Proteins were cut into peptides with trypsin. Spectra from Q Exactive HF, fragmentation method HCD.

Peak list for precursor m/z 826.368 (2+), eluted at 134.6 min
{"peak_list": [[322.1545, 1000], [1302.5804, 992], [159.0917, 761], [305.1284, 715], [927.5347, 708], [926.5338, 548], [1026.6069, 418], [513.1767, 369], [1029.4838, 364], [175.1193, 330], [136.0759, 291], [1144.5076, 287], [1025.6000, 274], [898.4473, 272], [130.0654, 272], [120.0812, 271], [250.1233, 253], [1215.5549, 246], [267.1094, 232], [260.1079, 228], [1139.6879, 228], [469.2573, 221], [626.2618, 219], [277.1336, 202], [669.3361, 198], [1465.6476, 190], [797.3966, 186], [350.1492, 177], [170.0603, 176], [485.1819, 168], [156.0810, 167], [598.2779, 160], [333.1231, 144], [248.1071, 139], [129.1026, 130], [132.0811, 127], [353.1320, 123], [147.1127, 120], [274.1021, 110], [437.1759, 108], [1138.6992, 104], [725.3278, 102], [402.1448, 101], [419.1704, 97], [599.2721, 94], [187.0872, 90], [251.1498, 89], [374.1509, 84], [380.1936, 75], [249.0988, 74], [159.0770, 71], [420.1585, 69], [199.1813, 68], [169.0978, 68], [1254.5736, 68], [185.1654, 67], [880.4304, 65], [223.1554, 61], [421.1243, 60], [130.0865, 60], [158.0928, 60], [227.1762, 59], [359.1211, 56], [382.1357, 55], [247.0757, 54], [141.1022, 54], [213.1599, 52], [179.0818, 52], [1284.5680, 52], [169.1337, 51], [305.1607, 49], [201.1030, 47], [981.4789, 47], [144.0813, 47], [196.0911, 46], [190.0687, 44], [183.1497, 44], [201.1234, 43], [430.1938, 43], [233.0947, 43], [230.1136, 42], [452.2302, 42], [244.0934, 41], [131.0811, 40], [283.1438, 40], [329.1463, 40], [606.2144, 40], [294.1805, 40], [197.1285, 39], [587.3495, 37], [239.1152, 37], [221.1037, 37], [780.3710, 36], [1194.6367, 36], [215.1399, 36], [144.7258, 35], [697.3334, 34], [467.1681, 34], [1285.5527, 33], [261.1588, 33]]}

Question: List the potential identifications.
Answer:
1. WYSADMTQAEFFR - 0.99

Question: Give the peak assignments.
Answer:
175.1193 → y1 +R
469.2573 → y3 +FF
669.3361 → y5 +AE
797.3966 → y6 +Q
898.4473 → y7 +T
1029.4838 → y8 +M
1144.5076 → y9 +D
1215.5549 → y10 +A
1302.5804 → y11 +S
1465.6476 → y12 +Y
350.1492 → b2 +WY
158.0928 → y1-NH3
305.1607 → y2-NH3
452.2302 → y3-NH3
780.3710 → y6-NH3
880.4304 → y7-H2O
599.2721 → y10-H2O++
1284.5680 → y11-H2O
1285.5527 → y11-NH3
419.1704 → b3-H2O
322.1545 → a2
131.0811 → SA-CO internal
159.0770 → SA internal
230.1136 → TQ internal
233.0947 → MT internal
247.0757 → DM internal
274.1021 → SAD internal
329.1463 → QAE internal
430.1938 → TQAE internal
120.0812 → immonium F
136.0759 → immonium Y
159.0917 → immonium W

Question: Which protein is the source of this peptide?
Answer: NADH dehydrogenase [ubiquinone] 1 beta subcomplex subunit 4 (nuo-6, Q23098, Caenorhabditis elegans), residues 93 to 105.

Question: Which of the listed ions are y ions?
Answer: y1, y3, y5, y6, y7, y8, y9, y10, y11 and y12.

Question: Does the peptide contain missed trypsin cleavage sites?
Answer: No missed sites.

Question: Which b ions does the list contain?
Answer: b2.